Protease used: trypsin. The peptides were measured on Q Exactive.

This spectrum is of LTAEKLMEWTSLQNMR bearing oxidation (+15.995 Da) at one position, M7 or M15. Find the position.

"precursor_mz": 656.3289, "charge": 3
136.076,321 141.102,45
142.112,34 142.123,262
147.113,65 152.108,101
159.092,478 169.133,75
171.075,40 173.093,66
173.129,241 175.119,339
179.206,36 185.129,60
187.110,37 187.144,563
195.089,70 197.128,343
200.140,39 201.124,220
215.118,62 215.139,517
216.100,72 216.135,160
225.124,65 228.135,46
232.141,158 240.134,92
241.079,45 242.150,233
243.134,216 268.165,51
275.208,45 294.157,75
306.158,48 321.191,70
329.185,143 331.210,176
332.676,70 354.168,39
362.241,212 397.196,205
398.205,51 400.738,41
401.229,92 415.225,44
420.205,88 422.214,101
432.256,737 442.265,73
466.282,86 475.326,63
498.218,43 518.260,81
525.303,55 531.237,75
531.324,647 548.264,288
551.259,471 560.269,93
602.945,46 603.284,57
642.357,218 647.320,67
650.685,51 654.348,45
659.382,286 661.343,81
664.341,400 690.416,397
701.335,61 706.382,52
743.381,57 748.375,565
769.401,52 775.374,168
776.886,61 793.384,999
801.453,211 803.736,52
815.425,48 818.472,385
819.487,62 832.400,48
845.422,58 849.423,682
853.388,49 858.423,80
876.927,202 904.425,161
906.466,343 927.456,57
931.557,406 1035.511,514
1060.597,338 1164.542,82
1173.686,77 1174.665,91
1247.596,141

Assigned site M7: LTAEKLM(+15.99)EWTSLQNMR. M7, not M15, is consistent with y6 at 748.375, y7 at 849.423 and y8 at 1035.511.

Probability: 0.99
Interpreted peaks: imm(W) 159.09, y1 175.12, a2 187.14, b2-H2O 197.13, b2 215.14, b3-H2O 268.17, y2 306.16, int. AEK 329.19, b4 415.23, y3 420.21, int. AEKL 442.27, y8²⁺ 518.26, b5-H2O 525.30, y4-NH3 531.24, y4 548.26, b9-NH3²⁺ 551.26, y5 661.34, y6 748.38, y12²⁺ 776.89, y7-NH3 832.40, y7 849.42, y14²⁺ 876.93, y15²⁺ 927.46, y8 1035.51, y9 1164.54
Apparently also in the isolation window: HGVQELEIELQSQLSKK, 3+, precursor 656.02. Ions: y1 147.11, b2 195.09, y2 275.21, b3 294.16, y3 362.24, b4 422.21, y4 475.33, b6 664.34, y6 690.42, b7 793.38, y7 818.47, b8 906.47, y8 931.56, y9 1060.60, y10 1173.69